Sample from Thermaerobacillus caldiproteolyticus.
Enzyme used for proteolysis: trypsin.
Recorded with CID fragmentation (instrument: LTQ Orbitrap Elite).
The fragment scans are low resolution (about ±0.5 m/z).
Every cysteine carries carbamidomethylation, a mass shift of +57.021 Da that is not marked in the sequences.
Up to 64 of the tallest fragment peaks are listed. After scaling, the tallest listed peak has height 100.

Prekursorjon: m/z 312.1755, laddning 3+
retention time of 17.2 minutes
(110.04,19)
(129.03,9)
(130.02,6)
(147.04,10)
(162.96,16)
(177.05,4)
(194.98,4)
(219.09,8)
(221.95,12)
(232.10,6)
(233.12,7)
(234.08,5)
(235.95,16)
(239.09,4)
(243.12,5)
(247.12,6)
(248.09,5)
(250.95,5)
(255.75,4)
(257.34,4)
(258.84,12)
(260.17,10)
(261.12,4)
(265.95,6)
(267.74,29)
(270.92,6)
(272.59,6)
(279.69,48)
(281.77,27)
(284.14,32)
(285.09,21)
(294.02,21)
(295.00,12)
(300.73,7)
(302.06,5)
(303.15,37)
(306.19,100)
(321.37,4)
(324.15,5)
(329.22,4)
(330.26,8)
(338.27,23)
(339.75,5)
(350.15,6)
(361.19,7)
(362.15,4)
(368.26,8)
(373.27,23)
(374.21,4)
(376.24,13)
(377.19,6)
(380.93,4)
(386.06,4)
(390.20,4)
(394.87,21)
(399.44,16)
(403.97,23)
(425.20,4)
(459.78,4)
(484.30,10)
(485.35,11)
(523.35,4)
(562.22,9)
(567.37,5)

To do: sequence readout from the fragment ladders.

The precursor is at m/z 312.1755, its charge is 3+, and its neutral mass is 933.505 Da.

We read the y series from the C-terminus, starting from water plus a proton (19.018):
y1 147.04: +128.02 = K/Q
y2 260.17: +113.13 = L/I
y3 373.27: +113.10 = L/I
y5 567.37: +194.10 = a gap that fits G + H, or P + P (order open)
Remainder from the last y ion to MH+: 367.14 = a gap, not read here

Stepping through the b ions from the N-terminus, beginning from a proton (1.007):
b2 239.09: +238.08 = a gap that fits H + T (order open)
b3 368.26: +129.17 = E
b4 425.20: +56.94 = G
b5 562.22: +137.02 = H
MH+ minus water minus the last b ion: 354.28 = a gap, not read here

These singly charged ions give only part of the sequence: [gap 238.08]EGHLL(K/Q). Any L could be I.

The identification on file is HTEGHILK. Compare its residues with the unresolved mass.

238.08 = HT (calculated 238.107)
Total: 933.503 Da calculated, 933.505 Da from the precursor.

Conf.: 0.99
Ion assignments:
110.04,immonium H
129.03,y1-H2O
147.04,y1
239.09,b2
260.17,y2
281.77,b5++
284.14,y5++
306.19,parent-H2O+++
338.27,b6++
368.26,b3
373.27,y3
374.21,y3 iso1
394.87,b7++
399.44,y7++
425.20,b4
562.22,b5
567.37,y5